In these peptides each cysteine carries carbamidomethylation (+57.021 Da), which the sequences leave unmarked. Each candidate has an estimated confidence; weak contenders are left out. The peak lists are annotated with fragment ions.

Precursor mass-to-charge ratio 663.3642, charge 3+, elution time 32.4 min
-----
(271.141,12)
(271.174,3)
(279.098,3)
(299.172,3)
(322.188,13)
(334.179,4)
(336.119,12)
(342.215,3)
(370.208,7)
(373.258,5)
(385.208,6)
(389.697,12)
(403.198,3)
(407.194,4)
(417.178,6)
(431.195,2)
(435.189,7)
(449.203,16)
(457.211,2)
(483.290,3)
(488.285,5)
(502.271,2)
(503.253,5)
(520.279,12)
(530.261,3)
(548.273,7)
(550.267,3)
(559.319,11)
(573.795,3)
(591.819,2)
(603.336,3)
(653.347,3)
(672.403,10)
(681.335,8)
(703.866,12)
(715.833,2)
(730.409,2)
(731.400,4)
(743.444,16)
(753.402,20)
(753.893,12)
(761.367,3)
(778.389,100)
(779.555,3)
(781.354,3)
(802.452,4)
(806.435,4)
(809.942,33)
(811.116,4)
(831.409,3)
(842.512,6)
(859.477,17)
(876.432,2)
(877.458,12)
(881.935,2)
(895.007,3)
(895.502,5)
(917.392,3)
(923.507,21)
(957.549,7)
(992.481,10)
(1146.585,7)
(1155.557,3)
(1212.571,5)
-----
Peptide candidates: none found
Measured neutral mass: 1987.071 Da

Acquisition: organism=Myxococcus xanthus DK 1622. Sample conditions: strain: DK1622 background; material: cells. Proteins were digested with trypsin. These are HCD spectra acquired on Orbitrap Exploris 480.